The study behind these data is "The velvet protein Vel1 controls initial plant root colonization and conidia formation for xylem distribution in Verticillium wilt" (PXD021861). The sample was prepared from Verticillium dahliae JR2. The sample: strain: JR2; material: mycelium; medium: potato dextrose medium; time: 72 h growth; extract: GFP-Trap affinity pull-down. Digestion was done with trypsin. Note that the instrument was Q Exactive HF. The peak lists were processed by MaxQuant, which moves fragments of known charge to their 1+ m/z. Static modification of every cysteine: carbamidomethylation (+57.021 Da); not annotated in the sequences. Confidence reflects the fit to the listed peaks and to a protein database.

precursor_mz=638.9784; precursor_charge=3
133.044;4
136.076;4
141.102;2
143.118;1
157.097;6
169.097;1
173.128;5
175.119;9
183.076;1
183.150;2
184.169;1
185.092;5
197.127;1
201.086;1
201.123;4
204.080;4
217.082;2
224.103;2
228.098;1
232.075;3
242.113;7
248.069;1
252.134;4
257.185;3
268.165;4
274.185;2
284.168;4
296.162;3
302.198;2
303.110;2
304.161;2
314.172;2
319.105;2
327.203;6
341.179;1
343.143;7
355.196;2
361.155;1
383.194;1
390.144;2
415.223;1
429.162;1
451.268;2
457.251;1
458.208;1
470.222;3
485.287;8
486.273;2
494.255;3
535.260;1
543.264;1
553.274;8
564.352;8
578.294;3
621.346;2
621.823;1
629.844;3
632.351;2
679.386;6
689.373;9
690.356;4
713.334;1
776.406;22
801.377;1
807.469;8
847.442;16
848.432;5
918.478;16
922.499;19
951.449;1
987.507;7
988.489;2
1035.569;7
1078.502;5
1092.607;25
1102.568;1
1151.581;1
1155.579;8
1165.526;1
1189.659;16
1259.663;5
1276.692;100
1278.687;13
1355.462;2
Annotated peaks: [(284.168, "y(2) +HK"), (553.274, "y(5) +PGD"), (987.507, "y(9)"), (494.255, "y(9)++"), (1155.579, "y(11) +PA"), (578.294, "y(11)++"), (801.377, "y(15)++"), (201.086, "b(2) +[Acetyl]-AS"), (314.172, "b(3) +I"), (415.223, "b(4) +T"), (535.260, "y(5)-H2O"), (183.076, "b(2)-H2O"), (296.162, "b(3)-H2O")]
Candidate: [Acetyl]-ASITDTEPAPSIHPGDHK
P(correct): 90%
Modified residues: acetylation on the N-terminus
Calculated mass: 1913.9119 Da
Explained intensity: 9%
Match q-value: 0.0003
Precursor neutral mass: 1913.913 Da